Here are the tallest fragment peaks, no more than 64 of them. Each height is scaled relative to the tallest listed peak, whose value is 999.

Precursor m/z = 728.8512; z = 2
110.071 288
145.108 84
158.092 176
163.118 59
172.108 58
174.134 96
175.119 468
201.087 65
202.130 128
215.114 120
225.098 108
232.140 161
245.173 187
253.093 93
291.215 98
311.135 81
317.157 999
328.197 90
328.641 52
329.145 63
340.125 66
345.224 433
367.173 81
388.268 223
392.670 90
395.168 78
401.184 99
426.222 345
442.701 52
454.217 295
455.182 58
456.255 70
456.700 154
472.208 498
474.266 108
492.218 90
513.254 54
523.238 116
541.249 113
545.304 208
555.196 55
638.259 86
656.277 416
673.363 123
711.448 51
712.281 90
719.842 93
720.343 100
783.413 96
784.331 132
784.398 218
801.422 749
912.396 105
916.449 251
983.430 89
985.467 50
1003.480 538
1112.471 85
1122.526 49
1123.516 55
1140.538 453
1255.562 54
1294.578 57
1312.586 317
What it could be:
  [+144.1021]-GDHSDQQAELGR, 0.99
Mods: an iTRAQ 4-plex tag on the N-terminus | Formula: C55[13C]3H93N20[15N]O23 | Calculated mass: 1455.6824 Da | Precursor error: +3.7 ppm | Matched intensity: 81% | Backbone bonds with an ion: 11 of 11 | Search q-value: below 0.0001 | Protein: Peroxisomal acyl-coenzyme A oxidase 3 (Acox3, Q9EPL9) | Protein positions: 387-398 | Taxon: Mus musculus | Stretches of unproven order: none
Interpreted peaks:
110.071 → immonium H
145.108 → intact tag
158.092 → y1-NH3
174.134 → a1
175.119 → y1
201.087 → int(AE)
202.130 → b1
215.114 → y2-NH3
225.098 → int(HS)
232.140 → y2
253.093 → int(DH)
311.135 → int(QAE-H2O)
317.157 → b2
328.197 → y3-NH3
329.145 → int(QAE)
340.125 → int(DHS)
345.224 → y3
392.670 → b6++
426.222 → a3
454.217 → b3
456.255 → y4-H2O
456.700 → b7++
474.266 → y4
492.218 → b8++
513.254 → a4
523.238 → b4-H2O
541.249 → b4
545.304 → y5
638.259 → b5-H2O
656.277 → b5
673.363 → y6
719.842 → precursor-H2O++
720.343 → precursor-H2O++ isotope
783.413 → y7-H2O
784.331 → b6
784.398 → y7-NH3
801.422 → y7
912.396 → b7
916.449 → y8
983.430 → b8
985.467 → y9-H2O
1003.480 → y9
1112.471 → b9
1122.526 → y10-H2O
1123.516 → y10-NH3
1140.538 → y10
1255.562 → y11

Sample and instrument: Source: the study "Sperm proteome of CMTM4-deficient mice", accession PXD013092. organism=Mus musculus. Sample details: material: sperm; itraq mix: Cmtm4 knockout and wild type. Proteins were cut into peptides with trypsin. The experiment used Q Exactive as its mass spectrometer.